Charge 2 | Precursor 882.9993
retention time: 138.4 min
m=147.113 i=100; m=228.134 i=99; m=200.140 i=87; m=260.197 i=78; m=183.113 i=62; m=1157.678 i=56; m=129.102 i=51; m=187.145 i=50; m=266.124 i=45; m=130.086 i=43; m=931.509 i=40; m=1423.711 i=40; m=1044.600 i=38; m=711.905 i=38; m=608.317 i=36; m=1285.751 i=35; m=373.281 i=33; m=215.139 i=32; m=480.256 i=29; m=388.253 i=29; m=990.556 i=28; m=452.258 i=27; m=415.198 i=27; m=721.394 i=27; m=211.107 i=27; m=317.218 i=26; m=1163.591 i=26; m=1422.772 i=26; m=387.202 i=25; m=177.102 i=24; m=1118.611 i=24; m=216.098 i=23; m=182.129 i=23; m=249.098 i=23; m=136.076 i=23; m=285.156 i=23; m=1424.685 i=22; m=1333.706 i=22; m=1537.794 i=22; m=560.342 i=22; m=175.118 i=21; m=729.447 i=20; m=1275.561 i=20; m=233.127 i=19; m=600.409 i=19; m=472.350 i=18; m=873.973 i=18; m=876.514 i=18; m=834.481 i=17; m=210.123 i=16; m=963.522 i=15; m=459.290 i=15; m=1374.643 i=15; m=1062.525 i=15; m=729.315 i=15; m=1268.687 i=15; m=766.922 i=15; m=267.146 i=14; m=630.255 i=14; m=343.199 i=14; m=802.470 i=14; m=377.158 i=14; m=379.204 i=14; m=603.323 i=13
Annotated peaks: 147.11 [y1]; 260.20 [y2]; 1157.68 [y11]; 129.10 [y1-H2O]; 187.15 [a2]; 266.12 [internal QH]; 130.09 [y1-NH3]; 931.51 [y9]; 1044.60 [y10]; 711.91 [y13++]; 608.32 [b5]; 1285.75 [y12]; 215.14 [b2]; 480.26 [b4]; 388.25 [y4]; 452.26 [a4]; 721.39 [b6]; 317.22 [y3]; 1422.77 [y13]; 560.34 [y6]; 834.48 [b7]; 963.52 [b8]; 459.29 [y5]; 1268.69 [y12-NH3]; 766.92 [y14-H2O++]; 343.20 [b3]; 802.47 [y8]; 603.32 [b10++]
First choice: TLQHQLIELETAAGIK [confident]
Elemental formula: C78H133N21O25 | Share of listed intensity explained: 50% | Cleavages seen: 13 of 15 | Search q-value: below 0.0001 | Protein: Methionine--tRNA ligase, cytoplasmic (mars-1, Q20970) | Protein positions: 679-694 | Protein's organism: Caenorhabditis elegans | Observed mass: 1763.984 Da

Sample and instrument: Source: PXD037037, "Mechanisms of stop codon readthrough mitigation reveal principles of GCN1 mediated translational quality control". Organisms in this study: Caenorhabditis elegans and Homo sapiens. For digestion, trypsin was used. The spectra come from Q Exactive HF, and fragmentation was by HCD.